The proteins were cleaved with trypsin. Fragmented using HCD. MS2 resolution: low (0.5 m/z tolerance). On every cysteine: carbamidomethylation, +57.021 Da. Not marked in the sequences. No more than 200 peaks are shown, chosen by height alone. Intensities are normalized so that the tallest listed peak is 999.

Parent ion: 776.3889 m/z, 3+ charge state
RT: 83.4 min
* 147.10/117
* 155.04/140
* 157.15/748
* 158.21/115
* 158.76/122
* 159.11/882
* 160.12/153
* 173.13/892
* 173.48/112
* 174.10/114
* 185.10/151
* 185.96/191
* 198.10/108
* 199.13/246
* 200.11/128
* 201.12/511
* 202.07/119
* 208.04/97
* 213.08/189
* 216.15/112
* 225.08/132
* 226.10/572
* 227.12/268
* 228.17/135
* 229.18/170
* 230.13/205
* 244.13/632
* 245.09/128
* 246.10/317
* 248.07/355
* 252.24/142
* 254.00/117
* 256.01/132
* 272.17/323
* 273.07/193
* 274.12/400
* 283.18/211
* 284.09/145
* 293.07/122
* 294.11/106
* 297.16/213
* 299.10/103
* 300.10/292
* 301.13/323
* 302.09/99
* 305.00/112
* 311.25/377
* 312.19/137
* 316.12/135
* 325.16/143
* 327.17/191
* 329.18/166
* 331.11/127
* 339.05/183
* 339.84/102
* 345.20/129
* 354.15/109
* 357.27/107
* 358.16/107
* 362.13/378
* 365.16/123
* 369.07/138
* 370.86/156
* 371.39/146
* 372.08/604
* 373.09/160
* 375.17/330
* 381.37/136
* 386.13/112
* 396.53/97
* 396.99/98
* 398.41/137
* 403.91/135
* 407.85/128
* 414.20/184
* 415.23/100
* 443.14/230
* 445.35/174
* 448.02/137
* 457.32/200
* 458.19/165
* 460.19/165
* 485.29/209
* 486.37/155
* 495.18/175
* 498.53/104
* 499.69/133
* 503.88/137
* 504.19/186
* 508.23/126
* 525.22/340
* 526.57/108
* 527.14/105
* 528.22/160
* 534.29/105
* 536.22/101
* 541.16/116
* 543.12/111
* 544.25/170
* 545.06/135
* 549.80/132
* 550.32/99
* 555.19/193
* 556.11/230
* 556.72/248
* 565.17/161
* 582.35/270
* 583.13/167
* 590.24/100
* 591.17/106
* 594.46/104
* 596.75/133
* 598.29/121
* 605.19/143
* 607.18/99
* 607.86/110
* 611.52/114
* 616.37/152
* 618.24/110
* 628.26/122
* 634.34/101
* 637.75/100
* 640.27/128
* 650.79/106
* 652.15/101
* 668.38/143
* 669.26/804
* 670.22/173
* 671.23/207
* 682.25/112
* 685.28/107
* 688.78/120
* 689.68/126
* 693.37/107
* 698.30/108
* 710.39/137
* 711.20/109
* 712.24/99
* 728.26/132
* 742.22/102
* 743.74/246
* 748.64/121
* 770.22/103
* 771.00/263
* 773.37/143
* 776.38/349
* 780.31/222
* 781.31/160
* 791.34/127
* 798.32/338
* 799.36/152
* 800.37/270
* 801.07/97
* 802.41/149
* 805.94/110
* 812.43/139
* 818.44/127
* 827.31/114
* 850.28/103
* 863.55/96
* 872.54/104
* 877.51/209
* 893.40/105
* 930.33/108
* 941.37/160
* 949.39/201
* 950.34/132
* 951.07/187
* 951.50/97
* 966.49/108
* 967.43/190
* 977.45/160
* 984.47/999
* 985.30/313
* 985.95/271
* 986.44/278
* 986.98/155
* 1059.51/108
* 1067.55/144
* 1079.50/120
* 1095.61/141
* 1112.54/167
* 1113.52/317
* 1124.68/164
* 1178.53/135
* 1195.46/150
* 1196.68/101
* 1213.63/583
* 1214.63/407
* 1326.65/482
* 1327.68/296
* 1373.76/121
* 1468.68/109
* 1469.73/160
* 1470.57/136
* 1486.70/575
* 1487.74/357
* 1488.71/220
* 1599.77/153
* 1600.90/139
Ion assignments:
- y1, 147.10
- b2, 157.15
- Imm-W, 159.11
- a3, 216.15
- b3-H2O, 226.10
- y2-H2O, 230.13
- b3, 244.13
- y2, 248.07
- y3-NH3, 345.20
- b4, 357.27
- y3, 362.13
- y4-NH3, 508.23
- y4, 525.22
- y5, 582.35
- y6, 669.26
- y6 13C, 670.22
- b7-H2O, 710.39
- b7, 728.26
- y7-H2O, 780.31
- y7, 798.32
- y7 13C, 799.36
- y13^2+, 800.37
- y8-NH3, 967.43
- y8, 984.47
- y8 13C, 985.30
- y16^2+, 985.95
- y9, 1112.54
- y10, 1213.63
- y10 13C, 1214.63
- y11, 1326.65
- y11 13C, 1327.68
- y12, 1486.70
- y12 13C, 1487.74
- y13, 1599.77
- y13 13C, 1600.90
Call: GVSLANWLCLTKWESGYNTK (99%)
Molecular formula: C105H159N27O31S; Theoretical neutral mass: 2326.1416 Da; Error: +1.4 ppm; Cleavages seen: 16 of 19; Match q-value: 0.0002; Measured neutral mass: 2326.145 Da; Order not shown by the fragments: G1-V2, A5-W7